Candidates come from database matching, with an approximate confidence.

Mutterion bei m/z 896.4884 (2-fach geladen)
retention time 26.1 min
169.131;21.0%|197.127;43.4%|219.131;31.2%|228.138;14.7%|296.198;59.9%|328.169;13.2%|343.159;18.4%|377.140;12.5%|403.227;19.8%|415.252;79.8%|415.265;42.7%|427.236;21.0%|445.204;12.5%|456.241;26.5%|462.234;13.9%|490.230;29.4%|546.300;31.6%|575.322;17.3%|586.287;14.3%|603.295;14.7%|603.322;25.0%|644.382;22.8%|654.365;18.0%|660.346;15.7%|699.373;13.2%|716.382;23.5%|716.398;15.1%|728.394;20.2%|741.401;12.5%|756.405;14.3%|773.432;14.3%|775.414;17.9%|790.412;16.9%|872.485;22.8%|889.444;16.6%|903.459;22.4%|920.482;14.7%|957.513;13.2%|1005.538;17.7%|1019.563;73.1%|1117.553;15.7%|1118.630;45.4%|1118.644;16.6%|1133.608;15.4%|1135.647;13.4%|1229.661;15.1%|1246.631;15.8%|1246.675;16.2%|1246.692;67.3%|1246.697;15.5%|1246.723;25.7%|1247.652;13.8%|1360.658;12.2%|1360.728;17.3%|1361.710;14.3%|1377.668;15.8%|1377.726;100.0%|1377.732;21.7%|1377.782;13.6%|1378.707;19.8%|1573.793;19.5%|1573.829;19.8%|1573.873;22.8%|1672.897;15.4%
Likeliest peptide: LFDNILGFVVQMPVVT
Probability: 99%
Alternative assignments: -
Modifications: none; Mass error: -1.0 ppm; Intensity explained: 53%; Bonds covered: 11 of 15; Precursor neutral mass: 1790.962 Da
Peak labels:
y2 +VT	219.131
y4 +PV	415.252
y5 +M	546.300
y8 +VVQ	872.485
b4	490.230
b5 +I	603.322
b6 +L	716.398
b7 +G	773.432
b8 +F	920.482
b9 +V	1019.563
b10 +V	1118.630
b11 +Q	1246.675
b12 +M	1377.726
b14 +PV	1573.829
b15 +V	1672.897
b5-NH3	586.287
b6-NH3	699.373
b7-NH3	756.405
b8-NH3	903.459
b11-NH3	1229.661
a4	462.234
a5	575.322
internal-PV	197.127
internal-PVV	296.198
internal-MPV	328.169
internal-DNI	343.159
internal-MPVV	427.236

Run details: Digestion protease: trypsin. Instrument | TripleTOF 5600.